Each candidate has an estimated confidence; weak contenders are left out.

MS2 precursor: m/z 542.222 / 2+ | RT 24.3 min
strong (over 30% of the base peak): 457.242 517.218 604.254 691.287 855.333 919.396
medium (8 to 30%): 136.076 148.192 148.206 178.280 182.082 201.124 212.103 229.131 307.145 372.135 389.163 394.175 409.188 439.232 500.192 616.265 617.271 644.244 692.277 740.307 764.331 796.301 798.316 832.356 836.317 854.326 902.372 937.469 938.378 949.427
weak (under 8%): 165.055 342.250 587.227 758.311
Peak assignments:
- y1+, 182.082
- y5+, 644.244
- y7+, 855.333
- z8+, 938.378
- b8+, 902.372
- c4+, 457.242
- c5+, 617.271
- c7+, 832.356
- c8+, 919.396
- b7-NH3+, 798.316
- c5-H+, 616.265
- a2+, 201.124
- internal PN, 212.103
- internal PNC(cam), 372.135
- internal PNC(cam)Q, 500.192
- internal PNC(cam)QS, 587.227
- Imm-Y, 136.076
Match: EVPNC(cam)QSSY
Confidence: confident
Elemental formula: C44H66N12O18S
Theoretical neutral mass: 1082.4339 Da
Share of listed intensity explained: 56%
Backbone bonds with an ion: 6 of 8
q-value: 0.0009
Precursor neutral mass: 1082.429 Da

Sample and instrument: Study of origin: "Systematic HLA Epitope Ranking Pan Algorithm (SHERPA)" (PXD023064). Sample source (organism): Homo sapiens. Protease: none. Recorded with EThcD fragmentation (instrument: Orbitrap Fusion Lumos).